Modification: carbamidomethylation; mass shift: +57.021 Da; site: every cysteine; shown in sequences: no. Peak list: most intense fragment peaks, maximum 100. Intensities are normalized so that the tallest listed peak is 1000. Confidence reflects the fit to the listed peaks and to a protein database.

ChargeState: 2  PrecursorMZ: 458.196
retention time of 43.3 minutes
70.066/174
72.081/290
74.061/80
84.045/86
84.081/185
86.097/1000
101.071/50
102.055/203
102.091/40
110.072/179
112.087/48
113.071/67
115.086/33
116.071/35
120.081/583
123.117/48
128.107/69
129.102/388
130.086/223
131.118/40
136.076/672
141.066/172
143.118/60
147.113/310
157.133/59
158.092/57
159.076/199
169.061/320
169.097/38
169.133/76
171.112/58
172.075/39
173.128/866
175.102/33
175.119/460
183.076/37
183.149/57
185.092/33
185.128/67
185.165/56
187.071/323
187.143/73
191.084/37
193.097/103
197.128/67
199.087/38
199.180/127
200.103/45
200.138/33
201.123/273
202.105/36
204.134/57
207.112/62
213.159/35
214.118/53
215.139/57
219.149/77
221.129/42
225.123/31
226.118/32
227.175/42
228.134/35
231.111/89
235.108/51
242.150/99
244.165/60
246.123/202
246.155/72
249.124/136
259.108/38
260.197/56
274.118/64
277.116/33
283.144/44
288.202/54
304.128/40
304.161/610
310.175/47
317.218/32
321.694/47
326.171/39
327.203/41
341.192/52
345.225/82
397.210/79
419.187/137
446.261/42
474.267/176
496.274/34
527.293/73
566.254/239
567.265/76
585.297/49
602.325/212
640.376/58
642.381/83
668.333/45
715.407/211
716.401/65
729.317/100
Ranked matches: {"[+42.0106]-SGYFDER": "good, 85%"}
Molecular formula: C40H54N10O15
Calculated mass: 914.3770 Da
Share of listed intensity explained: 31%
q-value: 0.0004
From protein: Creatine kinase U-type, mitochondrial (Ckmt1, P30275)
Residues: 152-158
Neutral mass: 914.377 Da
Interpreted peaks:
m/z 136.076: Imm-Y
m/z 304.161: y2
m/z 120.081: Imm-F
m/z 175.119: y1
m/z 187.071: b2
m/z 169.061: b2-H2O
m/z 566.254: y4
m/z 102.055: a1
m/z 159.076: a2
m/z 419.187: y3
m/z 729.317: y5
m/z 84.045: Imm-E-H2O
m/z 158.092: y1-NH3
m/z 112.087: Imm-R-NH3

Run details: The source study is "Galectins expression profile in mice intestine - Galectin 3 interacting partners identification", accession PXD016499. Organism of origin: Mus musculus. Sample conditions: strain: C57BL/6; material: jejunum enterocytes. Cleaved with trypsin. The data were collected using HCD fragmentation.